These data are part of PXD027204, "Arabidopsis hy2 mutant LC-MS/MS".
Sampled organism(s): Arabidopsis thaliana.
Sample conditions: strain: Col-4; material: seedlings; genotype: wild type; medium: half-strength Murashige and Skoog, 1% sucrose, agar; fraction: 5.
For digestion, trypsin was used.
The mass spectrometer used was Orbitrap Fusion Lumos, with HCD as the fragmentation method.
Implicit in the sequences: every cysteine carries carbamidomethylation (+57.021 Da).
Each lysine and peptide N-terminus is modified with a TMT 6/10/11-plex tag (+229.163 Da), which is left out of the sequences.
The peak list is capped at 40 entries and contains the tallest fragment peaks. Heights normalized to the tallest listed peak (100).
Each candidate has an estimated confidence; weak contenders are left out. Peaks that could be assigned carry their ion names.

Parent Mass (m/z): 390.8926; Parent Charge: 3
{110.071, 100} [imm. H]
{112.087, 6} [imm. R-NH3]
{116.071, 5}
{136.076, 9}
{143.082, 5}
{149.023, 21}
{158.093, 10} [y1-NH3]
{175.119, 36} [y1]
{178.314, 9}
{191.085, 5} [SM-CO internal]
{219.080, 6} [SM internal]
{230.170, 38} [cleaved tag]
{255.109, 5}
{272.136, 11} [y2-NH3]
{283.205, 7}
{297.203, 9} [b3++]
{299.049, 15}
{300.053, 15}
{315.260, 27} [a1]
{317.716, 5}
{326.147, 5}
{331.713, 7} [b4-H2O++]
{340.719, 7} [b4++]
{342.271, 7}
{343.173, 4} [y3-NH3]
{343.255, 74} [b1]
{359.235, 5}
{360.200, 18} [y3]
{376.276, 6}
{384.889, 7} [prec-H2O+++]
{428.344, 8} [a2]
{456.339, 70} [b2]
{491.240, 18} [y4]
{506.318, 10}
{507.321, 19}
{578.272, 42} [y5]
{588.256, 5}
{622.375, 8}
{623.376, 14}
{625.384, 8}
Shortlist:
1) ILHSMANR (0.99)
Modified residues: only the fixed ones; Monoisotopic mass: 1169.6542 Da; Share of listed intensity explained: 73%; Cleavages seen: 6 of 7; Residues the ladder does not order: A6-N7